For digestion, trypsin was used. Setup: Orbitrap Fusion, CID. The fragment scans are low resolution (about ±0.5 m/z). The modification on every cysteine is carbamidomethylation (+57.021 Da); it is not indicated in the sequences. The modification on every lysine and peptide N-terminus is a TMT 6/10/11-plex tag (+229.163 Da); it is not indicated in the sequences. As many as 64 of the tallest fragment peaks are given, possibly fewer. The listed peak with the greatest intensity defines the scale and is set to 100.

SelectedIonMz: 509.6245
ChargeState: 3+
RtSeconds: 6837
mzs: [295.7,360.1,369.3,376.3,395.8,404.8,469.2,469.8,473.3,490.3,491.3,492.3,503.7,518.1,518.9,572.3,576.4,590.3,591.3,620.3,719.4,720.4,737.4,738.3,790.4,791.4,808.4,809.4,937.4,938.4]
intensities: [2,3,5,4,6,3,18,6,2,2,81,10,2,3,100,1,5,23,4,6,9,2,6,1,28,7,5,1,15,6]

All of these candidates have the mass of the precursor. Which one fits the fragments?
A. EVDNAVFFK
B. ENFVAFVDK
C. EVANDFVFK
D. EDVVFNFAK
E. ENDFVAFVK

Selected: B, ENFVAFVDK. Matched ions (b and y): 1 for A, 13 for B, 1 for C, 1 for D and 3 for E.

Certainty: 99%
Assignments: 376.3 = y1, 491.3 = y2, 590.3 = y3, 295.7 = y3^2+, 737.4 = y4, 369.3 = y4^2+, 808.4 = y5, 404.8 = y5^2+, 620.3 = b3, 719.4 = b4, 790.4 = b5, 937.4 = b6, 469.2 = b6^2+, 518.9 = b7^2+, 492.3 = y2 13C, 591.3 = y3 13C, 738.3 = y4 13C, 809.4 = y5 13C, 938.4 = b6 13C